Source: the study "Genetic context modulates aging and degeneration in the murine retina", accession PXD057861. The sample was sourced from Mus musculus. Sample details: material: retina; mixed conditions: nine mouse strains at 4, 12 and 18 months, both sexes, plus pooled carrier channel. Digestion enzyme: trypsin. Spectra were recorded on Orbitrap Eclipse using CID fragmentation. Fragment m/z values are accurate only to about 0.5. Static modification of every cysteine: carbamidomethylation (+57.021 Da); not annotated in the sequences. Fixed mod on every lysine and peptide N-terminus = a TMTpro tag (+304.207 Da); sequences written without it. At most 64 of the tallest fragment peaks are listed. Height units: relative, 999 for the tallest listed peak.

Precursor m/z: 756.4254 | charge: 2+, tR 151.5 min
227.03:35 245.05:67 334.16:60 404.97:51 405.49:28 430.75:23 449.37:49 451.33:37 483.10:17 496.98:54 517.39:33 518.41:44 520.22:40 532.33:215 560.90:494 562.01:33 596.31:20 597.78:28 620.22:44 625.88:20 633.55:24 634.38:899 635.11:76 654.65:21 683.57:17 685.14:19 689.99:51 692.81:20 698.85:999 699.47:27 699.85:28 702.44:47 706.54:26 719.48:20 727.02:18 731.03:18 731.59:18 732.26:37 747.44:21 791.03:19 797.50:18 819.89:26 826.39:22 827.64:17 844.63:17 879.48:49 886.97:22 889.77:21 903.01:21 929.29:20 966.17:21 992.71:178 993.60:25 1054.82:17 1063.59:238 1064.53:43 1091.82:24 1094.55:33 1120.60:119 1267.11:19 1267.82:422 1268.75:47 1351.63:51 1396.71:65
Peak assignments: 227.03: y2-18; 245.05: y2; 517.39: b2; 520.22: y5; 747.44: parent-18^2; 879.48: b5; 992.71: b6; 993.60: b6 isotope; 1063.59: b7; 1064.53: b7 isotope; 1094.55: y10; 1120.60: b8; 1267.82: b9; 1268.75: b9 isotope; 1396.71: b10
Best hit: IVTNFLAGFEP
Confidence: 0.99
Alternative assignments: none close
Modified residues: only the fixed ones | Formula: C66[13C]7H111N13[15N]2O19 | Precursor mass error: +0.4 ppm | Species: Mus musculus | Precursor neutral mass: 1510.836 Da | Cleavage: one end was not made by the enzyme